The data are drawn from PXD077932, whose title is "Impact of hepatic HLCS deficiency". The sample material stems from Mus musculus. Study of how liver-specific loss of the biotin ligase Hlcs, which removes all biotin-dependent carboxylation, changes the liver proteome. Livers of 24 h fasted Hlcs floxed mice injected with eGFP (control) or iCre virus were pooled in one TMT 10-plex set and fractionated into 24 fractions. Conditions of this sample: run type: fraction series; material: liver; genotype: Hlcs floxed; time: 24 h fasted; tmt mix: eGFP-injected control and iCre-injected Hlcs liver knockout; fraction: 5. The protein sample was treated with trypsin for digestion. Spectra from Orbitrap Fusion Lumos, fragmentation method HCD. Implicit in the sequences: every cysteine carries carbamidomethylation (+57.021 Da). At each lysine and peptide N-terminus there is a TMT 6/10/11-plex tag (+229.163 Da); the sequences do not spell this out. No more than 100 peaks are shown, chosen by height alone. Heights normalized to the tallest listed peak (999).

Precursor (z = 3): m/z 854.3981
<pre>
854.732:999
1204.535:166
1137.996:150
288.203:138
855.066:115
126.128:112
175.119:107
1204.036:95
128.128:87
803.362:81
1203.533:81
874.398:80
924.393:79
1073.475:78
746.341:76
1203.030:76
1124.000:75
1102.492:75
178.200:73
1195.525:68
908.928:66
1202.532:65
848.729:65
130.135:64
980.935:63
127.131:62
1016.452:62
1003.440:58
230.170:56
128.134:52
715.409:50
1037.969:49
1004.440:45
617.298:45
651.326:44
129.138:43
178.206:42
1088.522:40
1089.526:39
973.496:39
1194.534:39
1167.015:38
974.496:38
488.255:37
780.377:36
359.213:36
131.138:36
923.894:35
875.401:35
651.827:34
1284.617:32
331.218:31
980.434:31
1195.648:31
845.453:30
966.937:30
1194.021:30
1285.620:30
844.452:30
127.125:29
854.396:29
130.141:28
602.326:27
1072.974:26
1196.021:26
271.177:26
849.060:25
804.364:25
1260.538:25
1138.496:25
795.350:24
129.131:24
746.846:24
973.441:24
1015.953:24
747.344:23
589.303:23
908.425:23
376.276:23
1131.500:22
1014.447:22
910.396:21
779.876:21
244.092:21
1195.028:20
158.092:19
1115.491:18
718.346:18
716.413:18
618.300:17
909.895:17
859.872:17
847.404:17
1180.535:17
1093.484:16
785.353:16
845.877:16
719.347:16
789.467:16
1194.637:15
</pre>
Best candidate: EEEEGAEQEGRDEELANELR
Match probability: 0.99
Elemental formula: C100[13C]4H166N29[15N]O45 | Share of listed intensity explained: 46% | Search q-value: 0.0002 | Protein: Zinc fingers and homeoboxes protein 3 (Zhx3, Q8C0Q2) | Species: Mus musculus
What each peak is: 126.13: tag reporter | 127.13: tag reporter | 127.13: tag reporter | 128.13: tag reporter | 128.13: tag reporter | 129.13: tag reporter | 129.14: tag reporter | 130.14: tag reporter | 130.14: tag reporter | 131.14: tag reporter | 158.09: y1-NH3 | 175.12: y1 | 230.17: whole tag | 244.09: int. NE | 271.18: y2-NH3 | 288.20: y2 | 331.22: a1 | 359.21: b1 | 488.26: b2 | 589.30: a3 | 602.33: y5 | 617.30: b3 | 618.30: b3 isotope | 651.33: y11++ | 651.83: y11++ isotope | 715.41: y6 | 716.41: y6 isotope | 718.35: a4 | 719.35: a4 isotope | 746.34: b4 | 747.34: b4 isotope | 779.88: y13++ | 780.38: y13++ isotope | 785.35: b5-H2O | 803.36: b5 | 804.36: b5 isotope | 844.45: y7 | 845.45: y7 isotope | 848.73: parent-NH3+++ | 849.06: parent-NH3+++ isotope | 854.40: parent+++ | 874.40: b6 | 875.40: b6 isotope | 908.43: y16++ | 923.89: b14++ | 973.50: y8 | 974.50: y8 isotope | 980.43: b15++ | 980.94: b15++ isotope | 1003.44: b7 | 1004.44: b7 isotope | 1015.95: b16++ | 1072.97: b17++ | 1088.52: y9 | 1089.53: y9 isotope | 1093.48: y19-NH3++ | 1131.50: b8 | 1260.54: b9 | 1284.62: y11-NH3 | 1285.62: y11-NH3 isotope